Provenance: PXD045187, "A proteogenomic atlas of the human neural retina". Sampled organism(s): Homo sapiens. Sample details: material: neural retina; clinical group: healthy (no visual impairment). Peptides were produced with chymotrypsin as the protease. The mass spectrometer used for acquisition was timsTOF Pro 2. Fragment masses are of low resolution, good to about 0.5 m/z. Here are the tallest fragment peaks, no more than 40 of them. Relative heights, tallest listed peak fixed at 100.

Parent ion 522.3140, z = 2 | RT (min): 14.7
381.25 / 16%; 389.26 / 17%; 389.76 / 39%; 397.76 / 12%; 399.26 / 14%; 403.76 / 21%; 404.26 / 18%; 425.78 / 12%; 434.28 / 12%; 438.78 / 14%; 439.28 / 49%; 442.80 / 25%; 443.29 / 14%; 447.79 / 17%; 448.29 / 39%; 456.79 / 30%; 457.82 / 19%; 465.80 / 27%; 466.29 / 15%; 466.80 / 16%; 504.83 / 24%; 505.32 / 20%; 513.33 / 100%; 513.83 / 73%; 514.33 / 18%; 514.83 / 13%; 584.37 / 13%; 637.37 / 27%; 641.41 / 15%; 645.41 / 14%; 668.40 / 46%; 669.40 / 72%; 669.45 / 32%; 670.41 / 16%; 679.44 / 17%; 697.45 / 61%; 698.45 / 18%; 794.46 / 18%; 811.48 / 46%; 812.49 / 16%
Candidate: ELRKGINTL, probability 0.90; ELRNKGITI, probability 0.05
Mods: none
Chemical formula: C45H82N14O14
Monoisotopic mass: 1042.6135 Da
Share of listed intensity explained: 35%
Backbone bonds with an ion: 5 of 8
Protein match: Cytochrome c oxidase subunit 5A, mitochondrial (COX5A, P20674)
Protein's organism: Homo sapiens
Neutral mass: 1042.613 Da
Residues whose order the peaks leave open: E1-R3, K4-G5
Ion assignments (first sequence):
381.25 / 16% [b3-H2O]; 389.26 / 17% [?]; 389.76 / 39% [?]; 397.76 / 12% [?]; 399.26 / 14% [b3]; 403.76 / 21% [?]; 404.26 / 18% [?]; 425.78 / 12% [?]; 434.28 / 12% [?]; 438.78 / 14% [?]; 439.28 / 49% [?]; 442.80 / 25% [?]; 443.29 / 14% [y4-NH3]; 447.79 / 17% [?]; 448.29 / 39% [?]; 456.79 / 30% [b8(2+)]; 457.82 / 19% [?]; 465.80 / 27% [?]; 466.29 / 15% [?]; 466.80 / 16% [?]; 504.83 / 24% [?]; 505.32 / 20% [?]; 513.33 / 100% [precursor-H2O(2+)]; 513.83 / 73% [?]; 514.33 / 18% [?]; 514.83 / 13% [?]; 584.37 / 13% [b5]; 637.37 / 27% [?]; 641.41 / 15% [?]; 645.41 / 14% [y6]; 668.40 / 46% [?]; 669.40 / 72% [?]; 669.45 / 32% [?]; 670.41 / 16% [?]; 679.44 / 17% [b6-H2O]; 697.45 / 61% [b6]; 698.45 / 18% [b6 isotope]; 794.46 / 18% [b7-NH3]; 811.48 / 46% [b7]; 812.49 / 16% [b7 isotope]